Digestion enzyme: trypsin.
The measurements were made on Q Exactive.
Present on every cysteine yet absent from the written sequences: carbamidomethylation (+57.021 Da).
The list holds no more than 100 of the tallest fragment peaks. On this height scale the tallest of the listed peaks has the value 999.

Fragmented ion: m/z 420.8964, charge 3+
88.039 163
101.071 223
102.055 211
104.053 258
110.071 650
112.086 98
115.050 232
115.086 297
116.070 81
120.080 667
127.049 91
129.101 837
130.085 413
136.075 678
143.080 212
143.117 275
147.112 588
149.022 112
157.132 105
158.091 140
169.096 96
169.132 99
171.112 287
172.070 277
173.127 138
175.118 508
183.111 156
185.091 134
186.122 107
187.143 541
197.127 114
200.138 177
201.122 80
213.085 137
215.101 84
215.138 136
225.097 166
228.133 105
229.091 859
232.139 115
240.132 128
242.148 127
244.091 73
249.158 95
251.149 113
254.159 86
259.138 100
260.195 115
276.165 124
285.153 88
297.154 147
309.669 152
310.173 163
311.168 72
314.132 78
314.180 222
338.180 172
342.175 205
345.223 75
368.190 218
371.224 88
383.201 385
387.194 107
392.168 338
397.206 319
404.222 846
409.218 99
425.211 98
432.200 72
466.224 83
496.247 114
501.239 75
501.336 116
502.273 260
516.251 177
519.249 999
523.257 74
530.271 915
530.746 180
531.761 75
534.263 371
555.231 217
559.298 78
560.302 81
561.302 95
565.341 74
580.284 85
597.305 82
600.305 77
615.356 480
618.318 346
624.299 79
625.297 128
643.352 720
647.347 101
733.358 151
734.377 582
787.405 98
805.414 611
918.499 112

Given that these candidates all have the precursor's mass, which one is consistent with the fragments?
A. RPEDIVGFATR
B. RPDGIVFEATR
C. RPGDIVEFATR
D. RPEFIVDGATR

Answer: D

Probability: 99%
Identified fragments:
  88.039 immonium D
  102.055 immonium E
  112.086 immonium R-NH3
  120.080 immonium F
  158.091 y1-NH3
  175.118 y1
  244.091 int(DGA)
  254.159 b2
  259.138 y2-NH3
  276.165 y2
  383.201 b3
  387.194 y4-NH3
  404.222 y4
  501.239 y5-H2O
  502.273 a4
  519.249 y5
  530.271 b4
  600.305 y6-H2O
  615.356 a5
  618.318 y6
  643.352 b5